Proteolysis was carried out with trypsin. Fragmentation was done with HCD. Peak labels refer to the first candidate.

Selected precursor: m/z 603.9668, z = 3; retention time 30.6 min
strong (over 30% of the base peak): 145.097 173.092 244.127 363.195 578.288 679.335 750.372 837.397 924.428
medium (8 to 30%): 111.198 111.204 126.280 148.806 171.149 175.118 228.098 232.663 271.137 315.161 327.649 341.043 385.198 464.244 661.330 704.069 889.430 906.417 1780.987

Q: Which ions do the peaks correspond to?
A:
  175.118 y1
  363.195 y3
  464.244 y4
  578.288 y5
  679.335 y6
  750.372 y7
  837.397 y8
  924.428 y9
  173.092 b2
  244.127 b3
  315.161 b4
  661.330 y6-H2O
  906.417 y9-H2O
  145.097 a2
  271.137 internal-AAQ

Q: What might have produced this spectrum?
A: TAAAQVGTSVSSATNTSTR - 0.99

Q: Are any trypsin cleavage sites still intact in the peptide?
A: None were missed.

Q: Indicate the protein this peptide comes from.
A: Host cell factor 1 (HCFC1, P51610), residues 612 to 630.

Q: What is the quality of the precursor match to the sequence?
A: The m/z calculates to 603.9694, so the error is -4.3 ppm.